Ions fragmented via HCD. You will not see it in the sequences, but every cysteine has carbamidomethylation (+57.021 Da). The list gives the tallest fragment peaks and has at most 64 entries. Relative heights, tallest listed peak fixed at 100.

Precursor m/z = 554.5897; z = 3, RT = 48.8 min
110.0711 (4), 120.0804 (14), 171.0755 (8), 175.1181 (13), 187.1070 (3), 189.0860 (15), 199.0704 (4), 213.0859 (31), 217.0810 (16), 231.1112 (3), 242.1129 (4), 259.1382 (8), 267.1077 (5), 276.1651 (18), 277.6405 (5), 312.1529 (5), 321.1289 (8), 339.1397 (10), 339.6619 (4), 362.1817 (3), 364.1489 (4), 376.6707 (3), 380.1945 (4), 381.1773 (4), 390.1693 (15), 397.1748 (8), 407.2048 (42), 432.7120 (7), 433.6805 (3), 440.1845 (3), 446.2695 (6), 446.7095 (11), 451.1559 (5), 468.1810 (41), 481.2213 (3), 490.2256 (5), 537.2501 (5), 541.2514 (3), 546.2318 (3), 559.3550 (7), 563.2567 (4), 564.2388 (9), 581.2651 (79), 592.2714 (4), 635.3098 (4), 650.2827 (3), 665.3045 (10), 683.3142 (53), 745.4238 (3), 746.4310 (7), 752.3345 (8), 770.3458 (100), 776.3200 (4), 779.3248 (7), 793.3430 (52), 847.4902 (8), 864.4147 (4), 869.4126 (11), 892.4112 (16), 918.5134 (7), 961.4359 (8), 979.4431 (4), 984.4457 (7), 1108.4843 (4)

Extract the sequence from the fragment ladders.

A precursor at m/z 554.5897 with charge 3+ means a neutral mass of 1660.747 Da.

For the y series, read from the C-terminus and start from water plus a proton (19.018):
y1 175.1181: +156.1003 = R
y2 276.1651: +101.0470 = T
y3 407.2048: +131.0397 = M
y5 683.3142: +276.1094 = possibly E + F (order not shown)
y6 770.3458: +87.0316 = S
y7 869.4126: +99.0668 = V
y8 984.4457: +115.0331 = D
From: last y ion; to: whole peptide (MH+); difference: 677.31 = a gap (residues unknown)

b series (read from the N-terminus; start 1.007, a proton):
b 339.1397: +338.1324 = a gap (residues unknown)
b 468.1810: +129.0413 = E
b 581.2651: +113.0841 = L/I
b 793.3430: +212.0779 = possibly D + P (order not shown)
b 892.4112: +99.0682 = V
b 979.4431: +87.0319 = S
b 1108.4843: +129.0412 = E

b 581.2651 plus y 984.4457 differs from the neutral mass plus two protons by 97.05 = P
b 1108.4843 plus y 407.2048 differs from the neutral mass plus two protons by 147.07 = F

Reading, N- to C-terminus: <gap 338.1324>ELPDVSEFMTR (unresolved stretches are given as masses). Each L may be isoleucine.

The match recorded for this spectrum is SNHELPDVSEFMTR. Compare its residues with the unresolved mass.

338.1324 Da is SNH, whose residues add up to 338.134.
Whole peptide: calculated 1660.752 Da, measured 1660.747.

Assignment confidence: confident, 99%
Assignments: {"immonium H": 110.07, "immonium F": 120.08, "y1": 175.12, "int VS": 187.11, "int SE-CO": 189.09, "int SE-H2O": 199.07, "int PD": 213.09, "int SE": 217.08, "y2-NH3": 259.14, "int HE": 267.11, "y2": 276.17, "y4^2+": 277.64, "int PDV": 312.15, "b3-H2O": 321.13, "b3": 339.14, "b6^2+": 339.66, "int SEF": 364.15, "y6-H2O^2+": 376.67, "b7^2+": 397.17, "y3": 407.20, "a4": 440.18, "b8^2+": 446.71, "b4-NH3": 451.16, "b4": 468.18, "b9-H2O^2+": 481.22, "b9^2+": 490.23, "y4-NH3": 537.25, "y9^2+": 541.25, "b10-NH3^2+": 546.23, "b5-H2O": 563.26, "b5-NH3": 564.24, "b5": 581.27, "y5-H2O": 665.30, "y5": 683.31, "y6-H2O": 752.33, "y6": 770.35, "b7-NH3": 776.32, "b7": 793.34, "a8": 864.41, "y7": 869.41, "b8": 892.41, "b9-H2O": 961.44, "b9": 979.44, "y8": 984.45, "b10": 1108.48}